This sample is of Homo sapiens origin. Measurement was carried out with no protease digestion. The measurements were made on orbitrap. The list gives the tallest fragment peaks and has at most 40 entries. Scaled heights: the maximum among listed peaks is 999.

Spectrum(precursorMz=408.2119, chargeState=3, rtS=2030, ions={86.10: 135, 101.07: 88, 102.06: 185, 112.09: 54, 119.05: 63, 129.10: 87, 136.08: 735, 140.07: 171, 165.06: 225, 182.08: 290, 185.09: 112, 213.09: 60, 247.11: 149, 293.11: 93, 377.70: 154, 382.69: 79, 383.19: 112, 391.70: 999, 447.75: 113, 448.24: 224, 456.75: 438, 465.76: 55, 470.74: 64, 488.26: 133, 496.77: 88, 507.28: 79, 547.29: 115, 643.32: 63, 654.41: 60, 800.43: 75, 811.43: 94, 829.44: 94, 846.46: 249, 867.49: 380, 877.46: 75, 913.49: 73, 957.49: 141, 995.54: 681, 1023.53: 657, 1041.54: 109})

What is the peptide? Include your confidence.
ETERQRLQY
Certainty: 0.99
Other contenders: -

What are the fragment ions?
imm. L/I at 86.10; imm. Q at 101.07; a1 at 102.06; imm. R-NH3 at 112.09; imm. Y at 136.08; y1 at 182.08; b2-H2O at 213.09; y2-NH3 at 293.11; b6-H2O++ at 391.70; b7-H2O++ at 448.24; y7-NH3++ at 488.26; y7++ at 496.77; y8++ at 547.29; y6-NH3 at 846.46; b7 at 913.49; b8-H2O at 1023.53; b8 at 1041.54

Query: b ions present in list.
b7 and b8.

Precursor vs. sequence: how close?
The theoretical m/z is 408.2107, which gives an error of +3.0 ppm.

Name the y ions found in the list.
y1, y7 and y8.

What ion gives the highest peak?
m/z 391.70 represents b6-H2O++, namely the first 6 residues (ETERQR), charge 2+ after loss of water.